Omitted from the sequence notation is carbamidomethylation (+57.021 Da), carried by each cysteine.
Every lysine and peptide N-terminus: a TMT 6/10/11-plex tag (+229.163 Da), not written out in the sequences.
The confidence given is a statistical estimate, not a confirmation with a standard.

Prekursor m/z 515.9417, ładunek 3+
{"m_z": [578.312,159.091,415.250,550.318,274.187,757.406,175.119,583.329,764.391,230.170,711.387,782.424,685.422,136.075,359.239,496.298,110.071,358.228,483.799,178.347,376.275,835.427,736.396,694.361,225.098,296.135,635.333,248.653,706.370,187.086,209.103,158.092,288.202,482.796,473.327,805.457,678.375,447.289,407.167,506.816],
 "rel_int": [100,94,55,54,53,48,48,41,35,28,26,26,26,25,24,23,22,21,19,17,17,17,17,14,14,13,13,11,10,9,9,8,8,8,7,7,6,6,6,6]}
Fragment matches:
175.119	y1 +R
288.202	y2 +L
359.239	y3 +A
496.298	y4 +H
248.653	y4^2
583.329	y5 +S
711.387	y6 +Q
782.424	y7 +A
358.228	b1 +Q
415.250	b2 +G
578.312	b3 +Y
764.391	b4 +W
835.427	b5 +A
158.092	y1-NH3
694.361	y6-NH3
550.318	a3
736.396	a4
209.103	HA internal
225.098	SH internal
296.135	SHA internal
110.071	imm. H
136.075	imm. Y
159.091	imm. W
230.170	whole tag
Candidates:
1) QGYWAQSHALR (0.99)
Mods: only the fixed ones
Molecular formula: C67[13C]4H105N20[15N]O18
Calculated monoisotopic mass: 1544.8051 Da
Error: -1.2 ppm
Backbone bonds with an ion: 10 of 10
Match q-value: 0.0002
Protein: TBC1 domain family member 24 (TBC1D24, Q9ULP9)
Residues: 41-51
Organism: Homo sapiens
Measured neutral mass: 1544.803 Da
Stretches of unproven order: none

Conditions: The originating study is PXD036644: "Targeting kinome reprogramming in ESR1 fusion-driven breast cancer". The study's record names Homo sapiens and Mus musculus. Conditions of this sample: material: patient-derived xenograft tumor; clinical group: ER-positive breast cancer; fraction: 05. Protease for the digest: trypsin. Measured on LTQ Orbitrap (HCD).